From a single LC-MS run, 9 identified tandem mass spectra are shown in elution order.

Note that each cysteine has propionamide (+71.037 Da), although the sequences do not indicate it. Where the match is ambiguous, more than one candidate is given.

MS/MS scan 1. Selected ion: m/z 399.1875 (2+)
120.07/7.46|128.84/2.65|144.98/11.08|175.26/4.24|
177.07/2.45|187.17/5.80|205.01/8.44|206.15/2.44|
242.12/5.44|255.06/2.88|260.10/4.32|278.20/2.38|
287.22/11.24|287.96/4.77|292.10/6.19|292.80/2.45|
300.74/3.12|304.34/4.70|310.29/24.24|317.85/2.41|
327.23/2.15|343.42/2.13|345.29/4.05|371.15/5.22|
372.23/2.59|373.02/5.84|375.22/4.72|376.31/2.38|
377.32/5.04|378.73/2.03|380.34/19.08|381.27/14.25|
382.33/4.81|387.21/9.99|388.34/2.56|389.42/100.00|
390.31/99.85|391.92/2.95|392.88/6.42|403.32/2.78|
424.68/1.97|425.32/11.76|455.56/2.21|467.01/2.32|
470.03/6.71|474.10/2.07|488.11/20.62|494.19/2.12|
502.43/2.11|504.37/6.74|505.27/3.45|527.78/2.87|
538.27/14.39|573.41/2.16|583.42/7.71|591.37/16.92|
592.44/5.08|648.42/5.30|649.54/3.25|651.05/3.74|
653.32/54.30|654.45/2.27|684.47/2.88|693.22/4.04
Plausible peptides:
1. GSDIDYK	99%
Identified fragments: y2 = 310.29 | y3 = 425.32 | y4 = 538.27 | y5 = 653.32 | b2 = 144.98 | b3 = 260.10 | b4 = 373.02 | b5 = 488.11 | b3-18 = 242.12 | y5 13C = 654.45

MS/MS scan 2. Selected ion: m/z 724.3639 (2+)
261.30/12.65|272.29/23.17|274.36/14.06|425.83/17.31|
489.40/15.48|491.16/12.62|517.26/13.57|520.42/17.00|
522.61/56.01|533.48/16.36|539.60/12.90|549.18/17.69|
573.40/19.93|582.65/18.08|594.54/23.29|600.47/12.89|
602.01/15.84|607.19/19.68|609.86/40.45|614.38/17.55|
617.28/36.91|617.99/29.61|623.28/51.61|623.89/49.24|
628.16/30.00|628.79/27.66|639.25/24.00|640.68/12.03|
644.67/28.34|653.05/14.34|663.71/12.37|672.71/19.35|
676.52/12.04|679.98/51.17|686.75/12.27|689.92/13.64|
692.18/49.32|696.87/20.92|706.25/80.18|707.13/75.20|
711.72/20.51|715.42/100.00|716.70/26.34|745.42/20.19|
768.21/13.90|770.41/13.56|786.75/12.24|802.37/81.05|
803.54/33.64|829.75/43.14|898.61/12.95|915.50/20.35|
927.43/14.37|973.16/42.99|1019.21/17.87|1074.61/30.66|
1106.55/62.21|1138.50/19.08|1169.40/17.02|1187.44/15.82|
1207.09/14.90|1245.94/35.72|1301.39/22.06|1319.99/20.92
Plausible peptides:
1. AMSDAGLGKNELNK	99%
Identified fragments: y2 = 261.30 | y5 = 617.28 | y6 = 745.42 | y7 = 802.37 | y8 = 915.50 | y10^2 = 522.61 | y12 = 1245.94 | y12^2 = 623.28 | b6 = 533.48 | b11 = 1074.61 | b12 = 1187.44 | b12^2 = 594.54 | y8-17 = 898.61 | b3-18 = 272.29 | b10-18 = 927.43 | precursor-18^2 = 715.42 | y7 13C = 803.54

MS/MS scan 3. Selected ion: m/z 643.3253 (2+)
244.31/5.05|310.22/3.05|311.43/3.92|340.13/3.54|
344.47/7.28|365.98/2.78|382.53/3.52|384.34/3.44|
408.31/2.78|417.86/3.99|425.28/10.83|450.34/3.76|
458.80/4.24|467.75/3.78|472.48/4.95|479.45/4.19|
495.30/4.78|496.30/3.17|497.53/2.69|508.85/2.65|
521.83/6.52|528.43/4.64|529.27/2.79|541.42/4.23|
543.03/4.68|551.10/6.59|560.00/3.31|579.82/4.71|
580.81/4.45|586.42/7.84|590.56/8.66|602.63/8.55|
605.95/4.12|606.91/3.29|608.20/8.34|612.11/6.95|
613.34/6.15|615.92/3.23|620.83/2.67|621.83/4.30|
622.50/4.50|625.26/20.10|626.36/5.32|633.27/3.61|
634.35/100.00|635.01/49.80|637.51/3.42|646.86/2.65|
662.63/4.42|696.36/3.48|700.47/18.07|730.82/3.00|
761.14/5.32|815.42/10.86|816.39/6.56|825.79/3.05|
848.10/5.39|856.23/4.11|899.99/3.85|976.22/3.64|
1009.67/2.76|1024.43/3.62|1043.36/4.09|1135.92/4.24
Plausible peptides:
1. ENNIDYKVYK	90%
Identified fragments: y2 = 310.22 | y5 = 700.47 | y6 = 815.42 | b2 = 244.31 | b5 = 586.42 | b3-18 = 340.13 | precursor-18^2 = 634.35 | y6 13C = 816.39

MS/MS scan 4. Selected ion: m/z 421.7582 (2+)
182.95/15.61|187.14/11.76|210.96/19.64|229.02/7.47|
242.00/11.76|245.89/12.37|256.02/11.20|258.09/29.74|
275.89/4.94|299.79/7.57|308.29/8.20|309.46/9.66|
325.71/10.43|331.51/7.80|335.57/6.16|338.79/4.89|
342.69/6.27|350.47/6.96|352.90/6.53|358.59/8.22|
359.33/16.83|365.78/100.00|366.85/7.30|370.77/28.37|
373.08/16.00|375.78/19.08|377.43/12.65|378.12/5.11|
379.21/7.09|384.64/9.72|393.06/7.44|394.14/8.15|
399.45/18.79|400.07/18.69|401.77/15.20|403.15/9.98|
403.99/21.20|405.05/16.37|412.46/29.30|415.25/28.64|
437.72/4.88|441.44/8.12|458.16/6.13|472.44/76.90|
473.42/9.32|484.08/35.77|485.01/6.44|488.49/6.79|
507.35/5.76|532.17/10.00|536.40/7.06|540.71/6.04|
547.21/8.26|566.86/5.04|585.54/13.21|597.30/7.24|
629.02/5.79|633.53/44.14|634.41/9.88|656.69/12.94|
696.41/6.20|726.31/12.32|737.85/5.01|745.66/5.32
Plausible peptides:
1. DAALIIAR	98%
Identified fragments: y3 = 359.33 | y4 = 472.44 | y5 = 585.54 | y6 = 656.69 | b2 = 187.14 | b3 = 258.09 | b5 = 484.08 | b6 = 597.30 | y4 13C = 473.42 | b5 13C = 485.01

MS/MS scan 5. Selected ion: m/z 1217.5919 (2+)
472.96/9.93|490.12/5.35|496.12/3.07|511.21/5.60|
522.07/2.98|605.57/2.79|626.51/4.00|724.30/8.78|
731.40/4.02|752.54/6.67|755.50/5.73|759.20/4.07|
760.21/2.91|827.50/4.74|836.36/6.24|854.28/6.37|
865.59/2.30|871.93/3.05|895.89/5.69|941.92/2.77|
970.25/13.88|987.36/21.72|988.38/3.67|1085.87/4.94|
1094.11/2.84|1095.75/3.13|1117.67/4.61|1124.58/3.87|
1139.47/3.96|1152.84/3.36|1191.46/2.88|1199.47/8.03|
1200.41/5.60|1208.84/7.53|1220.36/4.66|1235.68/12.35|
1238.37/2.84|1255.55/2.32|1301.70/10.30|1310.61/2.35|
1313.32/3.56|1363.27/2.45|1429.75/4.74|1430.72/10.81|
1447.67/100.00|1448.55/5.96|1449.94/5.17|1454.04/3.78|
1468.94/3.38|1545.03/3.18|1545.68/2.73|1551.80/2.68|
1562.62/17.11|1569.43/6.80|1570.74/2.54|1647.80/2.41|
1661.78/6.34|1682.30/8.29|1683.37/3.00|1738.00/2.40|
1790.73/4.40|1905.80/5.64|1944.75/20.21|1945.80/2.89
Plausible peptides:
1. INSTLDEVDPDNKQIFDQNTK	99%
Identified fragments: y4 = 490.12 | y10 = 1235.68 | y12 = 1447.67 | y12^2 = 724.30 | y13 = 1562.62 | y14 = 1661.78 | y15 = 1790.73 | y15^2 = 895.89 | y16 = 1905.80 | b9 = 987.36 | b11 = 1199.47 | b17 = 1944.75 | y12-18 = 1429.75 | y12-17 = 1430.72 | y13-17 = 1545.68 | b5-18 = 511.21 | b8-18 = 854.28 | b9-17 = 970.25 | b14-18 = 1551.80 | b9 13C = 988.38 | b11 13C = 1200.41 | y12 13C = 1448.55 | b17 13C = 1945.80

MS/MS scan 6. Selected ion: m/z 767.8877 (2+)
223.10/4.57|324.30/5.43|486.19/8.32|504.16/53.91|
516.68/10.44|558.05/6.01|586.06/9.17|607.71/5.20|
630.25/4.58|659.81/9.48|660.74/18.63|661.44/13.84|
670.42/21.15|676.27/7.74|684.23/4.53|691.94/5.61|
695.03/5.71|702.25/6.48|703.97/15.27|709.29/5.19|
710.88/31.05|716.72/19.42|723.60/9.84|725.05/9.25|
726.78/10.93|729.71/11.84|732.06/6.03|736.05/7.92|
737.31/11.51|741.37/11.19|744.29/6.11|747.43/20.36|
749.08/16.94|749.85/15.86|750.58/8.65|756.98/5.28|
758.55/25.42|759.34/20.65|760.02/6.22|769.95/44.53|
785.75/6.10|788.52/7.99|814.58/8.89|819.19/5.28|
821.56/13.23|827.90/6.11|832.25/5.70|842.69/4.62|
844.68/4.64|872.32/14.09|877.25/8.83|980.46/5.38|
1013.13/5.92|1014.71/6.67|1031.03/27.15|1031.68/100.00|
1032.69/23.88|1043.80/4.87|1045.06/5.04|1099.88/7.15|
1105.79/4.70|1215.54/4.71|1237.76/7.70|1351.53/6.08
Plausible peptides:
1. PSFGDPFAANVERK	90%
Identified fragments: y6 = 716.72 | y9 = 1031.68 | y9^2 = 516.68 | b5 = 504.16 | y9-17 = 1014.71 | b5-18 = 486.19 | b12-17 = 1215.54 | y9 13C = 1032.69

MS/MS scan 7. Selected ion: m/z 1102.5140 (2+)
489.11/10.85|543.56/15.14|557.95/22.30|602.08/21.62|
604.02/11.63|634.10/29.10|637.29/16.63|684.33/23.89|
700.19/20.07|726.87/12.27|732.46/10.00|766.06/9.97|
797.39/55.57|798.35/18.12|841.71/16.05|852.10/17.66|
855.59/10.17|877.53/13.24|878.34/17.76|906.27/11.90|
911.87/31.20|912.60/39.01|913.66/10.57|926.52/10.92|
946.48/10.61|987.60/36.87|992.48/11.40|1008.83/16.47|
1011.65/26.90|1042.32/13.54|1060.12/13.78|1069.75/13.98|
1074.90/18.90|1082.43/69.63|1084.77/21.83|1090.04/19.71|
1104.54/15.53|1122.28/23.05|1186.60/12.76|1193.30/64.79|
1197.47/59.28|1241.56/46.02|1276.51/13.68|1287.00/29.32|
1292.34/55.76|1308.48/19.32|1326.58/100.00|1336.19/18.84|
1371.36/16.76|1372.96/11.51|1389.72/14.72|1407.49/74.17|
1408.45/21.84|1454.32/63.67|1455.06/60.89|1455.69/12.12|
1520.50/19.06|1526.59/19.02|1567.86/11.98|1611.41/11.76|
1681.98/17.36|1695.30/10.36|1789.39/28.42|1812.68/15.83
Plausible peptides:
1. VMYENIKEDAVDLCYEAK	99%
Identified fragments: y5 = 684.33 | y6 = 797.39 | y7 = 912.60 | y8 = 1011.65 | y9 = 1082.43 | y10 = 1197.47 | y11 = 1326.58 | y12 = 1454.32 | y13 = 1567.86 | y14 = 1681.98 | y16^2 = 987.60 | b5 = 637.29 | b7 = 878.34 | b9 = 1122.28 | b10 = 1193.30 | b11 = 1292.34 | b12 = 1407.49 | b13 = 1520.50 | y11-18 = 1308.48 | b6-18 = 732.46 | b9-18 = 1104.54 | y6 13C = 798.35 | y7 13C = 913.66 | b12 13C = 1408.45

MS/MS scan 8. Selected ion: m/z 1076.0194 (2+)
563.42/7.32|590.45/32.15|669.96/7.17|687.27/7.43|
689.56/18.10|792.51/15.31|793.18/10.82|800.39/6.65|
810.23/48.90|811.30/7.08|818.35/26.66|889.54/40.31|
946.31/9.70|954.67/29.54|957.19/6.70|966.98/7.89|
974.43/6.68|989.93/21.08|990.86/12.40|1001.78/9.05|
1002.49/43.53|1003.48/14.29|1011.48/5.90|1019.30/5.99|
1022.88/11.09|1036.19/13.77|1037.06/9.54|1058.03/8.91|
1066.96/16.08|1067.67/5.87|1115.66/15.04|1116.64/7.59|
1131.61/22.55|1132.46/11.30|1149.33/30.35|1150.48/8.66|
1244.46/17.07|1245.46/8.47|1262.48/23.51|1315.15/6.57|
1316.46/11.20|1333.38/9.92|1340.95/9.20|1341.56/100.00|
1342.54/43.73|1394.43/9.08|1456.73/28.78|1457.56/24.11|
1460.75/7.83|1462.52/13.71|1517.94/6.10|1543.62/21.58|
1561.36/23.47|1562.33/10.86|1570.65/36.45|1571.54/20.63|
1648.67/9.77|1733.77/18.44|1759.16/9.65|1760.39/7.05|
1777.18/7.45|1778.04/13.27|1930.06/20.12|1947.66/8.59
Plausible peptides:
1. ATACYNDPEILAEVSEGLGK	99%
Identified fragments: y6 = 590.45 | y8 = 818.35 | y9 = 889.54 | y10 = 1002.49 | y11 = 1115.66 | y13 = 1341.56 | y14 = 1456.73 | y15 = 1570.65 | y16 = 1733.77 | y17^2 = 954.67 | y18^2 = 989.93 | b7 = 810.23 | b9 = 1036.19 | b10 = 1149.33 | b11 = 1262.48 | b12 = 1333.38 | b13 = 1462.52 | b15 = 1648.67 | b18 = 1947.66 | y8-18 = 800.39 | b7-17 = 793.18 | b9-17 = 1019.30 | b12-17 = 1316.46 | b14-18 = 1543.62 | y12 or b11-18 = 1244.46 | precursor-18^2 = 1066.96 | b7 13C = 811.30 | y10 13C = 1003.48 | b9 13C = 1037.06 | y11 13C = 1116.64 | b10 13C = 1150.48 | y13 13C = 1342.54 | y14 13C = 1457.56 | y15 13C = 1571.54

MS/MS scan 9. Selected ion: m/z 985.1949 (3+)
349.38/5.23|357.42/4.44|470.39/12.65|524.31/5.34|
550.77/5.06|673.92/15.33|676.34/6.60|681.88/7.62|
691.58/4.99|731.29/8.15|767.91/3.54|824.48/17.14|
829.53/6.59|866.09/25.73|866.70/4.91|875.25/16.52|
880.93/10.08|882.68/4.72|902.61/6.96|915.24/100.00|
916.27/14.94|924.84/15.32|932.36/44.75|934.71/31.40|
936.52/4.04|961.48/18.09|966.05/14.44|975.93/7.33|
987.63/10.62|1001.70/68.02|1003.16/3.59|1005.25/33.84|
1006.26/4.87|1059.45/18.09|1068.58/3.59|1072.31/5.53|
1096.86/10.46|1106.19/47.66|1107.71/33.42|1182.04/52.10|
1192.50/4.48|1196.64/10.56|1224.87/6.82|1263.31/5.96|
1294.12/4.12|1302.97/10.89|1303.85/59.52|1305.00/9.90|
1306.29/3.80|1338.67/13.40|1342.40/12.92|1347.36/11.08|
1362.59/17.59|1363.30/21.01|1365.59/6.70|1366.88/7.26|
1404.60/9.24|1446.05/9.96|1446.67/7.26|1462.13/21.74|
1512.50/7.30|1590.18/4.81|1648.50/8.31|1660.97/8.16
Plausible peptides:
1. VPVPTGSLTQLVAVVEGTVTADQVNEAMK	90%
Identified fragments: y9 = 1005.25 | y10 = 1106.19 | y12 = 1306.29 | y13 = 1363.30 | y19^2 = 987.63 | b12 = 1192.50 | b14 = 1362.59 | b14^2 = 681.88 | b15^2 = 731.29 | b17^2 = 824.48 | b18^2 = 875.25 | b19^2 = 924.84 | b24^2 = 1182.04 | b26^2 = 1302.97 | b27^2 = 1338.67 | b28^2 = 1404.60 | b18-18^2 = 866.09 | b19-18^2 = 915.24 | b20-18^2 = 966.05 | b21-18^2 = 1001.70 | b26-18^2 = 1294.12 | y9 13C = 1006.26

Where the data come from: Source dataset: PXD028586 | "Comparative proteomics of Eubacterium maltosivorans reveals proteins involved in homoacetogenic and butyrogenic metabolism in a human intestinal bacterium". This sample is of Eubacterium maltosivorans origin. Eubacterium maltosivorans, a human intestinal acetogen, was grown on lactate plus acetate, on H2/CO2, or on glucose to find proteins involved in lactate use and in the Wood-Ljungdahl pathway. Cell proteomes from each growth condition (three biological replicates each) were compared. Conditions of this sample: material: cells; time: late exponential phase. Digested with trypsin. The spectra come from LTQ Orbitrap, and fragmentation was by CID. Expect fragment mass errors of up to 0.5 m/z.